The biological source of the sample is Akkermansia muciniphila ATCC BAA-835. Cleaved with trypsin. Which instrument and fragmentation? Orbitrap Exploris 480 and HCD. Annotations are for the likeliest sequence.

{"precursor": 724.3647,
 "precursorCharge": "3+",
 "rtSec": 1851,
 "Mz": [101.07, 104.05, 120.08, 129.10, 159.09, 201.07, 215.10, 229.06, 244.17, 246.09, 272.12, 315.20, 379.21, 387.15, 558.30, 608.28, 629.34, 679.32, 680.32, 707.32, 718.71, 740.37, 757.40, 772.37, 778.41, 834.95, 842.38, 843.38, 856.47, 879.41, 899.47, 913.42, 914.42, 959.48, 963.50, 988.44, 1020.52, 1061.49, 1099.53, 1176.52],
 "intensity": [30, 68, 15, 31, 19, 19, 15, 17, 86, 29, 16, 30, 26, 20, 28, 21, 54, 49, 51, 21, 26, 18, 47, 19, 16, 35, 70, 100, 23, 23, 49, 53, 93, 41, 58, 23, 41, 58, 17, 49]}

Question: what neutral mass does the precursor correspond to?
2170.072 Da, where the mass equals 3 times (m/z − 1.00728).

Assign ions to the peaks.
[(244.17, "y2"), (315.20, "y3"), (558.30, "y5"), (629.34, "y6"), (757.40, "y7"), (856.47, "y8"), (959.48, "y9"), (778.41, "y14(2+)"), (834.95, "y15(2+)"), (899.47, "y16(2+)"), (963.50, "y17(2+)"), (1020.52, "y18(2+)"), (246.09, "b2"), (772.37, "b6"), (1099.53, "b9"), (129.10, "y1-18"), (740.37, "y7-17"), (229.06, "b2-17"), (101.07, "Q immonium"), (104.05, "M immonium"), (159.09, "W immonium")]

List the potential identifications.
MNQELRPETLCVQAGWAPK
Chance of being right: 99%
Probable co-eluting peptide: GDVDFAYANDFGR, 2+, precursor 723.82. Ions: b3 272.12, y3 379.21, b4 387.15, y5 608.28, y6 679.32, y7 842.38, y8 913.42